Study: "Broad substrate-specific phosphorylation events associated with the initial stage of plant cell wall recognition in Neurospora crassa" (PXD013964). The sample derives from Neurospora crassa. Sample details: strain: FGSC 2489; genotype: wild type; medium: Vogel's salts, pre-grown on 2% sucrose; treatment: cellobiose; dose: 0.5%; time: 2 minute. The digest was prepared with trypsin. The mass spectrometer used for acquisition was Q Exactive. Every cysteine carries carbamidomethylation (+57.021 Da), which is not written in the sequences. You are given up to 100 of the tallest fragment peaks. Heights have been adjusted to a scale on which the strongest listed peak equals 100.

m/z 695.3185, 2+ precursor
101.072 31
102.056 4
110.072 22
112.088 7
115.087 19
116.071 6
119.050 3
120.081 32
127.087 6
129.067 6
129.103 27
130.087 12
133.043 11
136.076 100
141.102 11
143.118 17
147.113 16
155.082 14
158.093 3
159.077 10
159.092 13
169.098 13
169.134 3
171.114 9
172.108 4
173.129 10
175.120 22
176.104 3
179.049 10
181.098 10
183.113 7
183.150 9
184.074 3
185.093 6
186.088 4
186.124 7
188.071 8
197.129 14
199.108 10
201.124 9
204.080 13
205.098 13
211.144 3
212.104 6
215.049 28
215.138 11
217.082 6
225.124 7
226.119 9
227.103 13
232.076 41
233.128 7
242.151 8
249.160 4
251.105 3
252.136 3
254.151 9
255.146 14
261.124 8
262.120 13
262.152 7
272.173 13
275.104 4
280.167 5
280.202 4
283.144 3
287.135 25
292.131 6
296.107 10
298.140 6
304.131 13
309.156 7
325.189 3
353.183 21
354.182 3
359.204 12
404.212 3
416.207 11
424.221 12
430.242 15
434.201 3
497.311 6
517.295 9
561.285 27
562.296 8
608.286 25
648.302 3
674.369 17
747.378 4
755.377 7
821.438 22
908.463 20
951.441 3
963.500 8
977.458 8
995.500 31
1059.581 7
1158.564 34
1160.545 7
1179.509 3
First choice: ACYSSFLMASPR
Conf.: 99%
Chemical formula: C60H92N16O18S2; Precursor error: +0.5 ppm; Explained intensity: 37%; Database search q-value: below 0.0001; Protein: U5 small nuclear ribonucleoprotein component (NCU02572, Q7SHP3); Residues: 830-841; Taxon: Neurospora crassa; Observed mass: 1388.622 Da
Assignments:
Imm-Y: 136.076
b2+: 232.076
y10+: 1158.564
Imm-F: 120.081
y9+: 995.500
y5+: 561.285
y1+: 175.120
y7+: 821.438
y8+: 908.463
y6+: 674.369
y4+: 430.242
y2-NH3+: 255.146
y2+: 272.173
a2+: 204.080
y3+: 359.204
Imm-C(cam): 133.043
Imm-R-NH3: 112.088
y1-NH3+: 158.093